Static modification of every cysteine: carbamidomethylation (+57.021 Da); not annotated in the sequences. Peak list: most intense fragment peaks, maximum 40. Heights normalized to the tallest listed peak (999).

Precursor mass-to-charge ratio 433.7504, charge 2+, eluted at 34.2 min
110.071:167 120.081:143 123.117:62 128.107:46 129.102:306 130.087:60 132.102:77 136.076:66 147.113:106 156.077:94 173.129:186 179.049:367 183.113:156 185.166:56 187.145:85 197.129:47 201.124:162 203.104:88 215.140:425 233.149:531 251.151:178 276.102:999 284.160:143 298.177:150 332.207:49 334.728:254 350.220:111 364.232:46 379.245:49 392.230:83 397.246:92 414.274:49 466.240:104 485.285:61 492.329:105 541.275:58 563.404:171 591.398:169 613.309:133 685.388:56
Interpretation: KIHLVPC
Estimated confidence: highly likely
Other contenders: n/a
PTMs: only the fixed ones; Molecular formula: C39H67N11O9S; Error: +2.1 ppm; Backbone bonds with an ion: 4 of 6; Protein match: Aromatic-L-amino-acid decarboxylase (ddc, Q7SZR0); Location: 432-438; Measured neutral mass: 865.486 Da; Peptide ends: one end was not made by the enzyme; Residues whose order the peaks leave open: K1-H3
Fragment ions:
ion	m/z
y2	276.102
y1	179.049
a5	563.404
b5	591.398
immonium H	110.071
internal HLV	350.220
b4	492.329
b3	379.245
internal IHL	364.232

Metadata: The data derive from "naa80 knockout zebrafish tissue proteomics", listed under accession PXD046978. organism=Danio rerio. Conditions of this sample: material: gut; genotype: wild type. Digestion: trypsin. MS instrument: Orbitrap Exploris 480 | fragmentation: HCD.